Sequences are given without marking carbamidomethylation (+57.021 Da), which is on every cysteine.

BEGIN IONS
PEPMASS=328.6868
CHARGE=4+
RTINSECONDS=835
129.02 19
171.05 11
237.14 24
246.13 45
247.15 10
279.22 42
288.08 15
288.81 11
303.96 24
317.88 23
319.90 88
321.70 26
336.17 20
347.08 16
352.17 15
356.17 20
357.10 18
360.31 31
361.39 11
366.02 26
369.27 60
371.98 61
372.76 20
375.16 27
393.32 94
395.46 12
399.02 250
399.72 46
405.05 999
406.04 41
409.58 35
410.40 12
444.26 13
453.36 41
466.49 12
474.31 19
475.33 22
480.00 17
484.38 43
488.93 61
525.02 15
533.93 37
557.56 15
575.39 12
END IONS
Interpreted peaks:
246.13 y2 +VK
375.16 y3 +E
453.36 y8^2
488.93 y9^2 +A
405.05 y11^3 +VH
369.27 b7^2
533.93 b10^2 +TVE
399.02 y11-18^3
Putative peptide: VVHASDKTVEVK
Match probability: 0.99
Mods: none | Molecular formula: C57H98N16O19 | Theoretical neutral mass: 1310.7194 Da | Precursor mass error: -1.0 ppm | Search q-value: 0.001 | Species: Homo sapiens

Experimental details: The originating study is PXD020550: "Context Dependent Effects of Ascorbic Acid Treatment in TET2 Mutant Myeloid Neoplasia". Species of origin: Homo sapiens. Protein cleavage by trypsin. Acquisition: CID on LTQ Orbitrap Elite. Expect fragment mass errors of up to 0.5 m/z.